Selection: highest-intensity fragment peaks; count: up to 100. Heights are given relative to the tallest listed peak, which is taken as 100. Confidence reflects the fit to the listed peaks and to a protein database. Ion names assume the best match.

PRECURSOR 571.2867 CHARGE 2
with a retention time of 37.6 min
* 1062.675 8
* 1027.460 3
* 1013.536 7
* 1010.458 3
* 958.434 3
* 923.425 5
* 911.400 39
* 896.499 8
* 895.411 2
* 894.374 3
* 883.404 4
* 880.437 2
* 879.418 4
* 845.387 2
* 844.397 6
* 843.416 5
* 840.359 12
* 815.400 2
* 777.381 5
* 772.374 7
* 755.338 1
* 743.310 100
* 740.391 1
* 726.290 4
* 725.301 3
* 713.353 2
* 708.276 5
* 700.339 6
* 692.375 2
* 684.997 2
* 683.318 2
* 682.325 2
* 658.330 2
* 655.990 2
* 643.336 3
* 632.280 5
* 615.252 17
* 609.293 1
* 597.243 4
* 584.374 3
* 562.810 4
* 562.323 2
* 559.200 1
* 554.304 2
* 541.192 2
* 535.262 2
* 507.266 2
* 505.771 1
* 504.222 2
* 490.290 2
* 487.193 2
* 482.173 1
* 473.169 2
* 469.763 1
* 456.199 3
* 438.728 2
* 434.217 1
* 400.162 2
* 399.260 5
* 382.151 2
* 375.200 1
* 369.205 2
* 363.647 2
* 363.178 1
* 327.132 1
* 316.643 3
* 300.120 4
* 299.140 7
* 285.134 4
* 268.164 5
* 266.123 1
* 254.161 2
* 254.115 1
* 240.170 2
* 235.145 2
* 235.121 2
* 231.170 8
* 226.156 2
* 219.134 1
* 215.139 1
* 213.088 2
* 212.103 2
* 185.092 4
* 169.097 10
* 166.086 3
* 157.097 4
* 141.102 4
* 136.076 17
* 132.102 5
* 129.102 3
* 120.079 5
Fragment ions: 132.102 = y(1); 231.170 = y(2); 399.260 = y(4); 285.134 = b(2); 400.162 = b(3); 487.193 = b(4); 615.252 = b(5); 743.310 = b(6); 840.359 = b(7); 911.400 = b(8); 456.199 = b(8)^2; 382.151 = b(3)-H2O; 597.243 = b(5)-H2O; 725.301 = b(6)-H2O; 726.290 = b(6)-NH3; 363.647 = b(6)-NH3^2; 894.374 = b(8)-NH3; 883.404 = a(8); 141.102 = int PA-CO; 169.097 = int PA; 268.164 = int PAV; 120.079 = immonium F
Hits: {"HFDSQQPAVL": "very high"}
Molecular formula: C51H76N14O16; Calculated monoisotopic mass: 1140.5564 Da; Intensity explained: 54%; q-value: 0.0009; Source protein: Zinc transporter ZIP6 (SLC39A6, Q13433); Location: 503-512; Taxon: Homo sapiens; Neutral mass: 1140.559 Da

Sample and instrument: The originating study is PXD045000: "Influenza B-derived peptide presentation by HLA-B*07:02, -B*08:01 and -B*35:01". Sample organism: Homo sapiens. The sample: strain: C1R.B*07:02; material: B-lymphoblastoid cells; genotype: transfected with HLA-B*07:02; treatment: uninfected; extract: HLA class I peptides immunopurified with W6/32 antibody; fraction: pool 4. The analysis was done without digesting the sample with a protease. Which instrument? Q Exactive.